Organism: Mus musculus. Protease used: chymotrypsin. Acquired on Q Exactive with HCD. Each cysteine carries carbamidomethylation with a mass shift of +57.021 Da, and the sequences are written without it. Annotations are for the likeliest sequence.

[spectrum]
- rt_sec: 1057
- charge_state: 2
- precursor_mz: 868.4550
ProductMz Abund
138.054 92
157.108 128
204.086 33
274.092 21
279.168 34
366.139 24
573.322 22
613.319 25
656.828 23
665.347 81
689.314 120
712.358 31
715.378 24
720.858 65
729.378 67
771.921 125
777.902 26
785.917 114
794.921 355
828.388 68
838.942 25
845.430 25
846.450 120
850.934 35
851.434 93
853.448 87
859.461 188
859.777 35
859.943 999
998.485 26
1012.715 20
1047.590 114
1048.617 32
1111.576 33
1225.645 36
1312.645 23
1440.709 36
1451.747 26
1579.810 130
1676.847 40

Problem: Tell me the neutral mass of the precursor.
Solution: By the relation M = (m/z − 1.00728) × 2, M is 1734.895 Da.

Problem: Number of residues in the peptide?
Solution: It contains 15 residues.

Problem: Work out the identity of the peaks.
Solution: 279.168 (y2); 1047.590 (y9); 1451.747 (y13); 1579.810 (y14); 689.314 (b6); 845.430 (b7); 665.347 (b12^2); 729.378 (b13^2); 785.917 (b14^2); 828.388 (b7-NH3); 998.485 (b9-NH3); 1111.576 (b10-NH3); 1225.645 (b11-NH3); 613.319 (b11-NH3^2); 1312.645 (b12-NH3); 656.828 (b12-NH3^2); 1440.709 (b13-NH3); 720.858 (b13-NH3^2); 859.461 (prec-H2O^2); 859.943 (prec-NH3^2)

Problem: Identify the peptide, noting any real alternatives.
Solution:
* RQTSSERLGLNSQLF (0.99)

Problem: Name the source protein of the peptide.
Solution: ADAMTS-like protein 2 (Adamtsl2, Q7TSK7), residues 379 to 393.

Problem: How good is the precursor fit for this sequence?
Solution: Error -3.4 ppm vs. calculated m/z 868.4579.